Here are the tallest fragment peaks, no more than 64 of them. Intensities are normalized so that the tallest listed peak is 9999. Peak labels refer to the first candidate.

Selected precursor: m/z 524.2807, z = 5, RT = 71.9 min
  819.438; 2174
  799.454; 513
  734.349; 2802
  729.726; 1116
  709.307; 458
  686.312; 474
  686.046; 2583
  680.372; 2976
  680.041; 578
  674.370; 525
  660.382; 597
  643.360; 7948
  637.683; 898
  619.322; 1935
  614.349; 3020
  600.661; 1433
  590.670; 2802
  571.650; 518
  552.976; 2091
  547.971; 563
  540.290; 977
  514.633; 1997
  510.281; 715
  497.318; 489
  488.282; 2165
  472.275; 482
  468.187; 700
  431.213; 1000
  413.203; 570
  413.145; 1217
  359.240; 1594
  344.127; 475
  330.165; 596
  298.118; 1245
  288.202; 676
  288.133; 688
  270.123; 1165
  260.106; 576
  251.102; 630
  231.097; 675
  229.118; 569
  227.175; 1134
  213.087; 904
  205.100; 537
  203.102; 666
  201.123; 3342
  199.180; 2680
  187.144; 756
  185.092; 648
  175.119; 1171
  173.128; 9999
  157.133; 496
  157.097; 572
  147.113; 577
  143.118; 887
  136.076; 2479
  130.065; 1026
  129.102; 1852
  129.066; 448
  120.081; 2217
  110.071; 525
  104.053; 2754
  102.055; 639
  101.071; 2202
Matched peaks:
  147.113 y1 +K
  514.633 y13+++
  552.976 y14+++ +D
  590.670 y15+++ +L
  614.349 y16+++ +A
  643.360 y17+++ +S
  686.046 y18+++ +Q
  729.726 y19+++ +M
  201.123 b2 +TV
  330.165 b3 +E
  431.213 b4 +T
  129.102 y1-H2O
  413.203 b4-H2O
  173.128 a2
  203.102 ET-CO internal
  213.087 ET-H2O internal
  229.118 VE internal
  231.097 ET internal
  260.106 MQ internal
  101.071 Imm-Q
  102.055 Imm-E
  104.053 Imm-M
Putative IDs:
1. TVETMQSALDAEVRSRNEAIRLK	very likely, 90%
PTMs: none; Molecular formula: C108H189N35O38S; Theoretical neutral mass: 2616.3653 Da; Mass error: +0.7 ppm; Explained intensity: 52%; Taxon: Homo sapiens; Order not fixed by the main ion series: T1-V2, A11-L22

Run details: The sample under study is from Homo sapiens. Proteins were digested with trypsin. Fragmentation used: HCD.